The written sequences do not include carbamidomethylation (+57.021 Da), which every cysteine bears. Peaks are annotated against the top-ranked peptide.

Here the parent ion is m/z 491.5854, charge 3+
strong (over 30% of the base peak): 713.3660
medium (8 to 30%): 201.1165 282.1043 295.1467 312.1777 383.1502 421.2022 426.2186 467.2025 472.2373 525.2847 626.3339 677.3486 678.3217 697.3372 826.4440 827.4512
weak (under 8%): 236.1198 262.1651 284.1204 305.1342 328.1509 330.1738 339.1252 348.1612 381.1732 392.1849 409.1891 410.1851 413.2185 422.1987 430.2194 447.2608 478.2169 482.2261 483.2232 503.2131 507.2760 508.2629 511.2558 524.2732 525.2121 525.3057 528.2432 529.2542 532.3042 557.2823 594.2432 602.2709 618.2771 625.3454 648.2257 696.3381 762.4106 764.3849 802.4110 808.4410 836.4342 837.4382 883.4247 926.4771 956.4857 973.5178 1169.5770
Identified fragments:
713.3660  y6
426.2186  y3
525.2847  y4
626.3339  y5
312.1777  y2
677.3486  y12-H2O++
826.4440  y7
295.1467  y2-NH3
383.1502  b4-H2O
973.5178  y8
956.4857  y8-NH3
447.2608  internal-SVFI
482.2261  b5-H2O
696.3381  y6-NH3
409.1891  y3-NH3
508.2629  y4-NH3
507.2760  y4-H2O
808.4410  y7-H2O
Proposed peptide: TPDSVFISTVNHR, 99%
Modifications: none | Elemental formula: C64H101N19O21 | Error: -5.1 ppm

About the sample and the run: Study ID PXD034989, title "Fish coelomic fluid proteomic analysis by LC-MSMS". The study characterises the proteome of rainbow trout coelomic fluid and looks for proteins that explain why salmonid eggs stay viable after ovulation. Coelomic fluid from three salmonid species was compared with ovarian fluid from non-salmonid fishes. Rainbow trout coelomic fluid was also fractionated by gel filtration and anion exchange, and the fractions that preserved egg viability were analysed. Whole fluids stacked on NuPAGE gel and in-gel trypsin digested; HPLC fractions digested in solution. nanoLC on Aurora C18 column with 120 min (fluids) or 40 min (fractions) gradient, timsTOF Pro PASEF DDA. Digested with trypsin. Analysis was carried out on timsTOF Pro.